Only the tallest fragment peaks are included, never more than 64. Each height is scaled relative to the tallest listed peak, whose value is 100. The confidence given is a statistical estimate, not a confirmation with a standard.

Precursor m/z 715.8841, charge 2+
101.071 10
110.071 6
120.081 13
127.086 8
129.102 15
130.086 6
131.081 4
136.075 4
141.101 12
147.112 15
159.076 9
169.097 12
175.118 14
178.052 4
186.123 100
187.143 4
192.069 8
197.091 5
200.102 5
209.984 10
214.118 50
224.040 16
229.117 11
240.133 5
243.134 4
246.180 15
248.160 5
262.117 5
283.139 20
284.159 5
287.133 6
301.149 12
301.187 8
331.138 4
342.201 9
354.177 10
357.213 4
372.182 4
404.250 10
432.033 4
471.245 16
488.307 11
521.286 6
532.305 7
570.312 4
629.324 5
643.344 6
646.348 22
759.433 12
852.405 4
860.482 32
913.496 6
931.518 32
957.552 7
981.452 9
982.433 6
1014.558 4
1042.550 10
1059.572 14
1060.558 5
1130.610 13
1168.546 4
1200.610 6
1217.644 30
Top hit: NVSAQASLNQGTIK
Conf.: strong, 90%
Elemental formula: C59H103N19O22
Precursor error: +0.8 ppm
Share of listed intensity explained: 57%
Bonds covered: 6 of 13
Measured neutral mass: 1429.754 Da
Order not shown by the fragments: N1-V2, S7-I13
Fragment assignments: 101.07: Imm-Q | 129.10: y1-H2O | 130.09: y1-NH3 | 131.08: SA-CO internal | 147.11: y1 | 159.08: SA internal | 186.12: a2 | 197.09: b2-NH3 | 200.10: AQ internal | 214.12: b2 | 283.14: b3-H2O | 287.13: SAQ internal | 301.15: b3 | 354.18: b4-H2O | 372.18: b4 | 521.29: y10-H2O++ | 643.34: y6-NH3 | 860.48: y8 | 931.52: y9 | 1042.55: y10-NH3 | 1059.57: y10 | 1130.61: y11 | 1200.61: y12-NH3 | 1217.64: y12

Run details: Proteins were cut into peptides with trypsin. For these measurements the instrument was Q Exactive HF.